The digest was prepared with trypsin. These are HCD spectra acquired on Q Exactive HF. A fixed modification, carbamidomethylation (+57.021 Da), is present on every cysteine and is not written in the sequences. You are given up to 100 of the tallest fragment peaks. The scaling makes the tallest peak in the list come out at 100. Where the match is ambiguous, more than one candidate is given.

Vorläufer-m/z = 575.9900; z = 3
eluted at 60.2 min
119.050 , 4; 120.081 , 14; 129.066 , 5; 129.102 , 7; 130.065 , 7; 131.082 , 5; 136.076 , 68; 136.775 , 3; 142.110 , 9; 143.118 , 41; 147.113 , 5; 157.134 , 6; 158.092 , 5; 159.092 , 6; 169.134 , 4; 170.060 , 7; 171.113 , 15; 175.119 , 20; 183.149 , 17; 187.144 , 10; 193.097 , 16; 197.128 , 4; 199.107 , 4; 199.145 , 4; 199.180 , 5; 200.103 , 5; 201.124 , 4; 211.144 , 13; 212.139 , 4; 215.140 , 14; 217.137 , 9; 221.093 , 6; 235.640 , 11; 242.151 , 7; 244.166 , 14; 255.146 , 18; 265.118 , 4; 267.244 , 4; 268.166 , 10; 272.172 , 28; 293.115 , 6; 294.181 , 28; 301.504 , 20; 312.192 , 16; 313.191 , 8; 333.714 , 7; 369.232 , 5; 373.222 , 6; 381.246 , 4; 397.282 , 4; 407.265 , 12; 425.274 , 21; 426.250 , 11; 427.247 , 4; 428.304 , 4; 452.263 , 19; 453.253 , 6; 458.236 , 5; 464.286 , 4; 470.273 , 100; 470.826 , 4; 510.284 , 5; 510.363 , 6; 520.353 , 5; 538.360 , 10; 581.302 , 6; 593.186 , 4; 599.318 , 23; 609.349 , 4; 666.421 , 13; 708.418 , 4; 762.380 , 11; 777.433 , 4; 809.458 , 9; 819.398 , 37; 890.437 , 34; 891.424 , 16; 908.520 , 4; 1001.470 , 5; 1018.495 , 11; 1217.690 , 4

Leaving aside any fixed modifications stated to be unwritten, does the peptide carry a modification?
No modification to report.

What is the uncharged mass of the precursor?
Multiplying (m/z − 1.00728) by 3 gives a neutral mass of 1724.948 Da.

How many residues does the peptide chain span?
Its length is 16 residues.

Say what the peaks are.
int AG 129.066, immonium Y 136.076, a2 143.118, y1-NH3 158.092, b2 171.113, y1 175.119, int LP-CO 183.149, int LT-CO 187.144, int GY-CO 193.097, int LT-H2O 197.128, int PT 199.107, int QA 200.103, int LP 211.144, int LT 215.140, int GY 221.093, y4++ 235.640, int LQ 242.151, y2-NH3 255.146, int YE-CO 265.118, b3 268.166, y2 272.172, int YE 293.115, int PLT-H2O 294.181, int PLT 312.192, y3 373.222, b4 381.246, int LPLT 425.274, y4-H2O 452.263, b5-H2O 464.286, y4 470.273, int PLTLL 538.360, y5-H2O 581.302, y5 599.318, int PLTLLQ 666.421, y6 762.380, y7 819.398, y8 890.437, y9-NH3 1001.470, y9 1018.495

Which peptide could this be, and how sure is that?
GLPLTLLQAGYEPTPR
Probability: 0.99

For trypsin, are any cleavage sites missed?
No missed cleavages.

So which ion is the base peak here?
What appears at m/z 470.273 is y4, namely the last 4 residues (PTPR), charge 1+.

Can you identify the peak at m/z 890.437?
mz=890.437; ion=y8; description=the last 8 residues (AGYEPTPR), charge 1+

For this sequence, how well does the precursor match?
The calculated m/z comes out at 575.9893, for an error of +1.2 ppm.